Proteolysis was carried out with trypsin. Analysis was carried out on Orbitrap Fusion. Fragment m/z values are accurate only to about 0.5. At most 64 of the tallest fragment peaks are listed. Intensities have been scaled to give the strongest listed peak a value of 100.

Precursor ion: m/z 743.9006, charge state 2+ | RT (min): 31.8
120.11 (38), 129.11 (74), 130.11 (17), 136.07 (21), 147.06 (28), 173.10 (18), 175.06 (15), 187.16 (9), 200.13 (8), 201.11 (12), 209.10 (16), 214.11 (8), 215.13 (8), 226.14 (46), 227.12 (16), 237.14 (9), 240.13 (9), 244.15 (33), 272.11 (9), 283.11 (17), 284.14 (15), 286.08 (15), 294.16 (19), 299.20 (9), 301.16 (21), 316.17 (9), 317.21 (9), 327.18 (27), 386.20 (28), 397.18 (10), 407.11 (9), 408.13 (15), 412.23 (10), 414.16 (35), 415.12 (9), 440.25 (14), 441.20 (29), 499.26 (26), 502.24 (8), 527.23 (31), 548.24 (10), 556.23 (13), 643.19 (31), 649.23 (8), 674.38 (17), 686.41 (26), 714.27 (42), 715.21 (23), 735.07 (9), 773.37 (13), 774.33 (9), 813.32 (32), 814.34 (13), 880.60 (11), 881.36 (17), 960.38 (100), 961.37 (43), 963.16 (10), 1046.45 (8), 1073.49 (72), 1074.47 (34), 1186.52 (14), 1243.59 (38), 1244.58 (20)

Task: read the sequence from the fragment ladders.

The uncharged mass of the precursor at m/z 743.9006 (2+) is 1485.787 Da.

From the C-terminus, the y series, with water plus one proton (19.018) as its origin:
y1 147.06: +128.04 = K/Q
y2 294.16: +147.10 = F
y3 441.20: +147.04 = F
y4 556.23: +115.03 = D
y5 643.19: +86.96 = S
y6 714.27: +71.08 = A
y7 813.32: +99.05 = V
y8 960.38: +147.06 = F
y9 1073.49: +113.11 = L/I
y10 1186.52: +113.03 = L/I
y11 1243.59: +57.07 = G
From the final y ion to the full peptide (MH+): 243.20 = possibly D + K/Q, or E + N, or G + W, or R + S (order not shown)

b series from the N-terminal end, starting value H+ (1.007):
b2 244.15: +243.14 = possibly D + K/Q, or E + N, or G + W, or R + S (order not shown)
b3 301.16: +57.01 = G
b4 414.16: +113.00 = L/I
b5 527.23: +113.07 = L/I
b6 674.38: +147.15 = F
b7 773.37: +98.99 = V
b ion 1046.45: +273.08 = possibly C(+57.02) + L/I, or S + W (order not shown)
End of the b ladder to MH+ - H2O: 422.33 = a gap that this step does not resolve

Together the steps give {243.14}GLLFVASDFF(K/Q), with each open stretch written as its mass. Leu and Ile weigh the same, so both are written L.

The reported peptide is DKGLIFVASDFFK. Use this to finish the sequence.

243.14 Da is DK, whose residues add up to 243.122.
Whole peptide: calculated 1485.787 Da, measured 1485.787.

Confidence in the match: near certain
Peak labels: 120.11 is imm F, 129.11 is y1-H2O, 147.06 is y1, 226.14 is b2-H2O, 244.15 is b2, 283.11 is b3-H2O, 294.16 is y2, 301.16 is b3, 386.20 is a4, 397.18 is b4-NH3, 407.11 is y7++, 414.16 is b4, 415.12 is b4 M+1, 441.20 is y3, 499.26 is a5, 527.23 is b5, 556.23 is y4, 643.19 is y5, 674.38 is b6, 686.41 is y12++, 714.27 is y6, 715.21 is y6 M+1, 735.07 is parent-H2O++, 773.37 is b7, 813.32 is y7, 814.34 is y7 M+1, 960.38 is y8, 961.37 is y8 M+1, 1046.45 is b10, 1073.49 is y9, 1074.47 is y9 M+1, 1186.52 is y10, 1243.59 is y11, 1244.58 is y11 M+1